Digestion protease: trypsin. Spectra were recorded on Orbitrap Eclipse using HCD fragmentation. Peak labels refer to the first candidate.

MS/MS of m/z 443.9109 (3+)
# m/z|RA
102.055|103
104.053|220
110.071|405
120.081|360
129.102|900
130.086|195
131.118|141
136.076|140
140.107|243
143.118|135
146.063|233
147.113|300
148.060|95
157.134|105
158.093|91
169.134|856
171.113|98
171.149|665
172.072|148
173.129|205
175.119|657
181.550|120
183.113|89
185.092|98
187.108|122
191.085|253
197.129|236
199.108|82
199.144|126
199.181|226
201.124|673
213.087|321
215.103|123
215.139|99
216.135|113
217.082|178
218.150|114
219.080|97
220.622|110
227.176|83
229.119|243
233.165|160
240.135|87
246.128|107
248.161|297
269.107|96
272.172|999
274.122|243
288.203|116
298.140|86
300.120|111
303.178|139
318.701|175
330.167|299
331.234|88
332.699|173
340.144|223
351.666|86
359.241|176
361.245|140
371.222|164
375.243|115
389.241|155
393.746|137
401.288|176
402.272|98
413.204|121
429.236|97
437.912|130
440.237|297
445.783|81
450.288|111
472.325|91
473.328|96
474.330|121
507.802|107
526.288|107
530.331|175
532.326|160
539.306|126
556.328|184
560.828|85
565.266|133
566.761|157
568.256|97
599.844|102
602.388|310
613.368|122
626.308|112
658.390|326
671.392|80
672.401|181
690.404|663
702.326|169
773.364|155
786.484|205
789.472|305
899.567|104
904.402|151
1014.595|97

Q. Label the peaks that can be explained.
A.
102.055 → immonium E
104.053 → immonium M
158.093 → y1-NH3
175.119 → y1
191.085 → a2
219.080 → b2
288.203 → y2
371.222 → y9+++
393.746 → y6++
401.288 → y3
437.912 → parent-H2O+++
450.288 → y7++
507.802 → y8++
530.331 → y4
556.328 → y9++
599.844 → y10++
658.390 → y5
786.484 → y6
899.567 → y7
1014.595 → y8

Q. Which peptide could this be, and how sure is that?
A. MSPDIKQELLR, 0.99
Apparently also in the isolation window: VVDLMAHMASKE (3+, m/z 444.22): y1 148.060, b2 199.144, y5 565.266, y6 702.326, y7 773.364, y8 904.402